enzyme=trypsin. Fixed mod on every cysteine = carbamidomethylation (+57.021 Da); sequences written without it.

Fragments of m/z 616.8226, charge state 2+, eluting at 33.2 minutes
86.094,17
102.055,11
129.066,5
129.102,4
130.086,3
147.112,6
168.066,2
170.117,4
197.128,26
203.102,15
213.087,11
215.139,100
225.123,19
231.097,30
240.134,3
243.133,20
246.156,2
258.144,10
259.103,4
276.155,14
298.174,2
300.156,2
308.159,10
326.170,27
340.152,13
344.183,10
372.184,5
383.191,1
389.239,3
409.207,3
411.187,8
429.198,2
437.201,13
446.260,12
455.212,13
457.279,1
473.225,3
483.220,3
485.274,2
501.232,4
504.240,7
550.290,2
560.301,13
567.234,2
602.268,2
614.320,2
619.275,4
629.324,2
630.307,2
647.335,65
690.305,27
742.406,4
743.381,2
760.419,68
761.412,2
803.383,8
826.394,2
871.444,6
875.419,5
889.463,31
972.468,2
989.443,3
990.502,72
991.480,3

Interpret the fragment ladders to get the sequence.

The precursor appears at m/z 616.8226 with charge 2+; its neutral mass is 1231.631 Da.

The y series is read from the C-terminus and starts from water plus a proton (19.018):
y1 147.112: +128.094 = K
y2 276.155: +129.043 = E
y3 389.239: +113.084 = L/I
y4 446.260: +57.021 = G
y5 560.301: +114.041 = N
y6 647.335: +87.034 = S
y7 760.419: +113.084 = L/I
y8 889.463: +129.044 = E
y9 990.502: +101.039 = T
Last y ion to whole peptide (MH+): 242.14 = a gap consistent with E + L/I, or K + N

b ladder from the N-terminus, baseline proton = 1.007:
b2 243.133: +242.126 = a gap consistent with E + L/I, or K + N
b3 344.183: +101.050 = T
b4 473.225: +129.042 = E

Combined: <gap 242.126>TELSNGLEK. These steps give only the mass of each gap. L = Leu or Ile.

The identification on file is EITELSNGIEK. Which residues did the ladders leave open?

- EI: calculated 242.127, observed 242.126
Total: 1231.630 Da calculated, 1231.631 Da from the precursor.

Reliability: confident, 99%
Labelled peaks: 215.139 = a2, 990.502 = y9, 760.419 = y7, 647.335 = y6, 889.463 = y8, 231.097 = internal TE, 326.170 = b3-H2O, 243.133 = b2, 225.123 = b2-H2O, 86.094 = L/I immonium, 203.102 = internal TE-CO, 276.155 = y2, 455.212 = b4-H2O, 560.301 = y5, 446.260 = y4, 102.055 = a1, 213.087 = internal TE-H2O, 344.183 = b3, 258.144 = y2-H2O, 871.444 = y8-H2O, 147.112 = y1, 372.184 = internal LSNG, 129.102 = y1-H2O, 259.103 = internal SNG, 742.406 = y7-H2O, 473.225 = b4, 130.086 = y1-NH3, 389.239 = y3, 630.307 = y6-NH3, 300.156 = internal GIE, 629.324 = y6-H2O, 826.394 = b8-H2O
Likely co-fragmented peptide: ELDAIADEEAR/2 at m/z 616.29, with 246.156 = y2, 429.198 = b4, 504.240 = y4, 690.305 = y6, 803.383 = y7